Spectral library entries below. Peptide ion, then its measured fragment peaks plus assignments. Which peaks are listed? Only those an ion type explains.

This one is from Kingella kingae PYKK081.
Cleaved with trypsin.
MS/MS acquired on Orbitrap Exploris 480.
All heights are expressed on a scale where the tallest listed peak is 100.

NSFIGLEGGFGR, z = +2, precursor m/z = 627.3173
120.081 46 imm F
158.095 2 y(1)-NH3
174.088 8 a(2)
175.119 5 y(1)
184.072 3 b(2)-H2O
202.082 14 b(2)
235.109 3 int. SF
321.156 3 a(3)
331.140 19 b(3)-H2O
349.151 39 b(3)
476.221 3 y(5)-NH3
493.251 19 y(5)
622.294 14 y(6)
735.374 11 y(7)
792.400 100 y(8)
905.484 49 y(9)
1052.557 12 y(10)
Probability: 99%

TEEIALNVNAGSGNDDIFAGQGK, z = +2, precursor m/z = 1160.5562
129.103 7 y(1)-H2O
147.113 6 y(1)
157.134 6 int. IA-CO
185.129 6 int. IA
203.103 10 a(2)
204.135 24 y(2)
215.140 5 int. EI-CO
231.098 44 b(2)
243.134 6 int. EI
259.093 10 int. EE
296.162 5 int. EIA-H2O
299.169 8 int. ALN
314.171 16 int. EIA
332.192 6 y(3)
342.130 5 b(3)-H2O
360.140 90 b(3)
389.215 50 y(4)
398.239 8 int. ALNV
443.224 5 y(5)-NH3
445.230 10 a(4)
455.212 11 b(4)-H2O
460.253 45 y(5)
473.224 25 b(4)
516.266 7 a(5)
526.254 24 b(5)-H2O
544.261 52 b(5)
607.320 72 y(6)
639.338 15 b(6)-H2O
657.348 16 b(6)
720.403 32 y(7)
754.366 17 b(7)-NH3
771.390 6 b(7)
835.433 24 y(8)
870.454 18 b(8)
950.454 12 y(9)
1064.501 7 y(10)
1121.520 40 y(11)
1208.562 10 y(12)
1247.562 14 y(13)-H2O
1265.585 57 y(13)
1319.580 5 y(14)-NH3
1336.615 57 y(14)
1432.650 6 y(15)-H2O
1433.636 25 y(15)-NH3
1450.653 100 y(15)
1532.694 7 y(16)-NH3
1549.737 42 y(16)
1646.765 10 y(17)-NH3
1663.759 42 y(17)
1776.866 15 y(18)
1847.863 9 y(19)
Probability: 99%